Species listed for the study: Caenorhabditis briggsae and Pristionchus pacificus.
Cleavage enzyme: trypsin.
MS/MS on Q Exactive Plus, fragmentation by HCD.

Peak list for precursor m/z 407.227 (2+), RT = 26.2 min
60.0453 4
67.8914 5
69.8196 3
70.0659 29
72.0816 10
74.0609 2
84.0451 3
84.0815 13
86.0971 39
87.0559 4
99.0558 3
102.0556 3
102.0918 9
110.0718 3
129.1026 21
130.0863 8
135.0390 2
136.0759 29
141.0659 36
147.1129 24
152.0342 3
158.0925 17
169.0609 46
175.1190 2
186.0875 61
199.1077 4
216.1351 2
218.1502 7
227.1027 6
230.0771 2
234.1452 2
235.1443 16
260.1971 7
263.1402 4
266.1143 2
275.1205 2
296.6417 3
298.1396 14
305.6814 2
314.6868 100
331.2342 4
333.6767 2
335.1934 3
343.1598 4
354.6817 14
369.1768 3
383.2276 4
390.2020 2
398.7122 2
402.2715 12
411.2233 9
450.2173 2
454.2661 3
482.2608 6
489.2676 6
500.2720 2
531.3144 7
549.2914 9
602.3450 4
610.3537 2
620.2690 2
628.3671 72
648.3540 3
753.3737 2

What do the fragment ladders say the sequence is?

From precursor m/z 407.227 and charge 2+, the neutral mass comes to 812.439 Da.

y-ion ladder, read starting at the C-terminus, from H2O plus a proton (19.018):
y1 147.1129: +128.0951 = K
y2 218.1502: +71.0373 = A
y3 331.2342: +113.0840 = L/I
y4 402.2715: +71.0373 = A
y5 531.3144: +129.0429 = E
y6 628.3671: +97.0527 = P
Subtracting the last y ion from MH+: 185.08 = possibly A + N, or G + Q

So far the sequence reads {185.08}PEALAK, with masses in place of the unread parts. Each L may be isoleucine.

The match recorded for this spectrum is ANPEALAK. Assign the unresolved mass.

- AN: calculated 185.080, observed 185.08
The peptide's calculated mass is 812.439 Da.

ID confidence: firm
Ions assigned:
70.0659 → Imm-P
84.0451 → Imm-E-H2O
84.0815 → Imm-K-NH3
86.0971 → Imm-L/I
87.0559 → Imm-N
102.0556 → Imm-E
129.1026 → y1-H2O
130.0863 → y1-NH3
147.1129 → y1
158.0925 → a2
169.0609 → b2-NH3
186.0875 → b2
199.1077 → PE-CO internal
218.1502 → y2
227.1027 → PE internal
266.1143 → b3-NH3
298.1396 → PEA internal
305.6814 → y6-H2O(2+)
314.6868 → y6(2+)
331.2342 → y3
398.7122 → precursor-NH3(2+)
402.2715 → y4
411.2233 → PEAL internal
482.2608 → PEALA internal
531.3144 → y5
610.3537 → y6-H2O
628.3671 → y6